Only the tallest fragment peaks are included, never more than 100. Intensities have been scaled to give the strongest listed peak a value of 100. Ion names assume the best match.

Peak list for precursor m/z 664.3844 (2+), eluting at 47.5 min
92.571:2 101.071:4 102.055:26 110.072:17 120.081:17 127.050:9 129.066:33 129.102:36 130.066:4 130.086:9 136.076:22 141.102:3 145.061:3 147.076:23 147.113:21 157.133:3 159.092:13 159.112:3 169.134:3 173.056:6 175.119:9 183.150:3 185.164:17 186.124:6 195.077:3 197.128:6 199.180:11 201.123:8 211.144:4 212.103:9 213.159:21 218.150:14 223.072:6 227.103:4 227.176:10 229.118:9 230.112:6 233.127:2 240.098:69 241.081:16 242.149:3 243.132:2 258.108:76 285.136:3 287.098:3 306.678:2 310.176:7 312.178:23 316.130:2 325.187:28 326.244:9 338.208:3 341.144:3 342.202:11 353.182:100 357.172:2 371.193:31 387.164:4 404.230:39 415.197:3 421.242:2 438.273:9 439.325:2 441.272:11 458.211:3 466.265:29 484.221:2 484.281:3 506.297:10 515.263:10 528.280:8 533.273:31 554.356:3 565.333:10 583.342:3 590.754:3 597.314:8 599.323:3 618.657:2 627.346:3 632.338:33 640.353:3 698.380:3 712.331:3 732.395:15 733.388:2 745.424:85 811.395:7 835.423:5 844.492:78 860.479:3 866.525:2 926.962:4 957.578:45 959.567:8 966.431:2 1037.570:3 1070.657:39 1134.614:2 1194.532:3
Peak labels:
- 147.11: y1 +K
- 218.15: y2 +A
- 404.23: y3 +W
- 533.27: y4 +E
- 632.34: y5 +V
- 745.42: y6 +L
- 844.49: y7 +V
- 957.58: y8 +L
- 1070.66: y9 +L
- 258.11: b2 +EQ
- 371.19: b3 +L
- 484.28: b4 +L
- 583.34: b5 +V
- 129.10: y1-H2O
- 130.09: y1-NH3
- 201.12: y2-NH3
- 515.26: y4-H2O
- 240.10: b2-H2O
- 241.08: b2-NH3
- 353.18: b3-H2O
- 466.27: b4-H2O
- 565.33: b5-H2O
- 102.06: a1
- 230.11: a2
- 185.16: int(LV-CO)
- 199.18: int(LL-CO)
- 213.16: int(LV)
- 227.18: int(LL)
- 229.12: int(VE)
- 242.15: int(QL)
- 316.13: int(EW)
- 326.24: int(LLV)
- 342.20: int(LVE)
- 387.16: int(EWA)
- 415.20: int(VEW)
- 439.33: int(LLVL)
- 441.27: int(VLVE)
- 528.28: int(LVEW)
- 101.07: imm(Q)
- 159.09: imm(W)
Suggested sequence: EQLLVLVEWAK - 0.70; else Q(deam)QLLVLVEWAK - 0.20
Observed mass: 1326.754 Da

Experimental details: The material is from Homo sapiens. Sample details: run type: fraction series; strain: Hep3B; material: cells; health: hepatocellular carcinoma; method: Q Exactive, data-dependent LC-MS/MS; fraction: fraction 12. The peptide ions were fragmented by HCD.